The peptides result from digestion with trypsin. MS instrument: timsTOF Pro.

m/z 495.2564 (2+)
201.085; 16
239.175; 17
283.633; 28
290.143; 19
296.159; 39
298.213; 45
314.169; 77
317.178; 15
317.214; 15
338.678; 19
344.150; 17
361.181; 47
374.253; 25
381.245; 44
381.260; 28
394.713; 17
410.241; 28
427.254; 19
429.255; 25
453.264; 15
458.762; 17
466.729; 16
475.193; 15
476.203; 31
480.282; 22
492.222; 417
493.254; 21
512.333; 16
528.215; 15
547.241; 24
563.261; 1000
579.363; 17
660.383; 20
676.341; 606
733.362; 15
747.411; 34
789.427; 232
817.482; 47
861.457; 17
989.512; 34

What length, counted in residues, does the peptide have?
Length: 9 residues.

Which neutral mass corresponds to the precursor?
988.498 Da, where the mass equals 2 times (m/z − 1.00728).

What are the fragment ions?
290.143 -> y(2) +DR, 361.181 -> y(3) +A, 492.222 -> y(4) +M, 563.261 -> y(5) +A, 676.341 -> y(6) +L, 338.678 -> y(6)++, 789.427 -> y(7) +L, 201.085 -> b(2) +EA, 314.169 -> b(3) +L, 427.254 -> b(4) +L, 475.193 -> y(4)-NH3, 296.159 -> b(3)-H2O, 480.282 -> b(5)-H2O, 298.213 -> int. ALL, 429.255 -> int. LLAM

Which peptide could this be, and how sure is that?
EALLAMADR (99%)